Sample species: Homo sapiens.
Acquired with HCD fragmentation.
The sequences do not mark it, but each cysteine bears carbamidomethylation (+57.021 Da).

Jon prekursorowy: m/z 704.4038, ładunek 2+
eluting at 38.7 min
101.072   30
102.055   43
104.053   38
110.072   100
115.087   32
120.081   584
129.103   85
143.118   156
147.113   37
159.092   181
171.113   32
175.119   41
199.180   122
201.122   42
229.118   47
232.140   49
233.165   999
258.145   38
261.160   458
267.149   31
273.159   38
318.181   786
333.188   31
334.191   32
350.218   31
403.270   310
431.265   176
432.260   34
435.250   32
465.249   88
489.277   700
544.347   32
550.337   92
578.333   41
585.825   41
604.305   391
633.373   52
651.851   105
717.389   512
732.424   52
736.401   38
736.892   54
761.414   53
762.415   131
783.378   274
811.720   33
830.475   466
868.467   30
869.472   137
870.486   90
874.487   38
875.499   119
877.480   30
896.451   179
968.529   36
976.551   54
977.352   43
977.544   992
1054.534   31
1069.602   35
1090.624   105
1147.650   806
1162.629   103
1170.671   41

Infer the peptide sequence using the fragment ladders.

For the precursor at m/z 704.4038 in charge state 2+, the neutral mass is 1406.793 Da.

Series: y; read from: C-terminus; start: water plus a proton (19.018):
y1 175.119: +156.101 = R
y2 232.140: +57.021 = G
y3 333.188: +101.048 = T
y4 432.260: +99.072 = V
y5 489.277: +57.017 = G
y6 604.305: +115.028 = D
y7 717.389: +113.084 = L/I
y8 830.475: +113.086 = L/I
y9 977.544: +147.069 = F
y10 1090.624: +113.080 = L/I
y11 1147.650: +57.026 = G
Between the last y ion and the whole peptide (MH+): 260.15 = a gap that fits F + L/I (order open)

We read the b series from the N-terminus, starting from a proton (1.007):
b2 261.160: +260.153 = a gap that fits F + L/I (order open)
b3 318.181: +57.021 = G
b4 431.265: +113.084 = L/I
b5 578.333: +147.068 = F
b ion 976.551: +398.218 = a stretch that the mass alone does not identify

That gives <gap 260.153>GLFLLDGVTGR; these steps do not settle the rest. L is written for L/I.

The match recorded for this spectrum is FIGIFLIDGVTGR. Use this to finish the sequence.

260.153: FI, 260.152 by calculation
The peptide's calculated mass is 1406.792 Da.

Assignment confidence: secure, 99%
Interpreted peaks:
175.119	y1
232.140	y2
333.188	y3
432.260	y4
489.277	y5
604.305	y6
717.389	y7
830.475	y8
977.544	y9
1090.624	y10
1147.650	y11
261.160	b2
318.181	b3
431.265	b4
578.333	b5
976.551	b9
233.165	a2
403.270	a4
550.337	a5
143.118	int IG-CO
171.113	int IG
201.122	int VT
229.118	int ID
258.145	int GVT
120.081	immonium F